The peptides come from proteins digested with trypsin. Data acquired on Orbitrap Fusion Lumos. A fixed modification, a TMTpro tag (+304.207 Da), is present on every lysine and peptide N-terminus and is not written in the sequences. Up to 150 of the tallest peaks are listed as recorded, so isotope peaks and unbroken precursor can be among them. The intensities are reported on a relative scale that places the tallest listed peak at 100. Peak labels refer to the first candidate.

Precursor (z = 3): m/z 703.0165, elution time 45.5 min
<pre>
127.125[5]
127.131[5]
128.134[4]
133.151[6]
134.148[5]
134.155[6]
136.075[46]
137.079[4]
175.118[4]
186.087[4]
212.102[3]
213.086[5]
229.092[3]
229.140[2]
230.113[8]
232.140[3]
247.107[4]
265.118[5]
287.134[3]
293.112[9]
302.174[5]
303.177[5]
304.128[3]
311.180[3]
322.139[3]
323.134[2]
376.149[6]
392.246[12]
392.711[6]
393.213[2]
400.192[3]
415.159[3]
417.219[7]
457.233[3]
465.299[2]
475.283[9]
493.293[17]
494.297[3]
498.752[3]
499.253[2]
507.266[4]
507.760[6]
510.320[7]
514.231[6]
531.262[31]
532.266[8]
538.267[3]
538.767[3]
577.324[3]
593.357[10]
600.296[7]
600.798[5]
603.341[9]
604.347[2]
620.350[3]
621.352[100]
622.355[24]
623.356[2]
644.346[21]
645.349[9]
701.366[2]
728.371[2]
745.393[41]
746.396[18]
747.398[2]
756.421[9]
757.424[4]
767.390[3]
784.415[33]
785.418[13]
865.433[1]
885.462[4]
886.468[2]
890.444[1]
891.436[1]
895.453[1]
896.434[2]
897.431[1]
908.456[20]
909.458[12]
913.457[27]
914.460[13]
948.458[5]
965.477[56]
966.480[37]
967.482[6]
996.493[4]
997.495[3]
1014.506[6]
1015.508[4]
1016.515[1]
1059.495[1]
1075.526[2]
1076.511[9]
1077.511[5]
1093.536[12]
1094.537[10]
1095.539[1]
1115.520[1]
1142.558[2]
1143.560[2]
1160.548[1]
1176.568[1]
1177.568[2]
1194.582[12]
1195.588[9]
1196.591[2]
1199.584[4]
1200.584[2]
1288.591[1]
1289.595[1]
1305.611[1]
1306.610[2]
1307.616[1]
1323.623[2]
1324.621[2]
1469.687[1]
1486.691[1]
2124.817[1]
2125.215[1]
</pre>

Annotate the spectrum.
b3 at 621.352, y9 at 965.477, imm(Y) at 136.075, y7 at 745.393, y9 iso1 at 966.480, b4 at 784.415, y5 at 531.262, b5 at 913.457, b3 iso1 at 622.355, y6 at 644.346, y8 at 908.456, y7 iso1 at 746.396, b2 at 493.293, b4 iso1 at 785.418, b5 iso1 at 914.460, y10 at 1093.536, b1 at 392.246, y8 iso1 at 909.458, y11 at 1194.582, a3 at 593.357, y10 iso1 at 1094.537, a4 at 756.421, y11 iso1 at 1195.588, b2-H2O at 475.283, y10-NH3 at 1076.511, internal YE at 293.112, b3-H2O at 603.341, y6 iso1 at 645.349, internal TQ at 230.113, y5 iso1 at 532.266, y4 at 417.219, b6 at 1014.506, tag reporter at 134.155, y9 iso2 at 967.482, y5-NH3 at 514.231, tag reporter at 133.151, tag reporter at 134.148, internal YT at 265.118, tag reporter at 127.131, y10-NH3 iso1 at 1077.511, y9-NH3 at 948.458, tag reporter at 127.125, b6 iso1 at 1015.508, b6-H2O at 996.493, a5 at 885.462, internal QG at 186.087, b8 at 1199.584, y1 at 175.118, tag reporter at 128.134, a4 iso1 at 757.424, internal YT-H2O at 247.107, imm(Y) iso1 at 137.079, y2 at 232.140, internal GYT-H2O at 304.128, y4-NH3 at 400.192, y10-H2O^2 at 538.267, internal TQG at 287.134, internal TQ-H2O at 212.102, b6-H2O iso1 at 997.495, b4-NH3 at 767.390, internal GYT at 322.139, b2 iso1 at 494.297, internal NN at 229.092, y10-H2O^2 iso1 at 538.767, y7-NH3 at 728.371, a5 iso1 at 886.468, y7 iso2 at 747.398, b8 iso1 at 1200.584, y12 at 1323.623, b5-NH3 at 896.434, b3 iso2 at 623.356, y12-NH3 at 1306.610, y12 iso1 at 1324.621, a2 at 465.299, b3-H2O iso1 at 604.347, y11 iso2 at 1196.591, b7 at 1142.558, b7 iso1 at 1143.560, y10-H2O at 1075.526, y12-H2O at 1305.611, y8-NH3 at 891.436, y10 iso2 at 1095.539, y11-H2O at 1176.568, b6 iso2 at 1016.515, y12-NH3 iso1 at 1307.616, y8-H2O at 890.444, b5-H2O at 895.453, y13 at 1486.691, b5-NH3 iso1 at 897.431

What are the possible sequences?
- STQYETQGYTINNAGR [0.99]

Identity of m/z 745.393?
The peak at m/z 745.393 comes from y7, that is, the last 7 residues (TINNAGR), charge 1+.

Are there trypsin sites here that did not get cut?
No missed sites.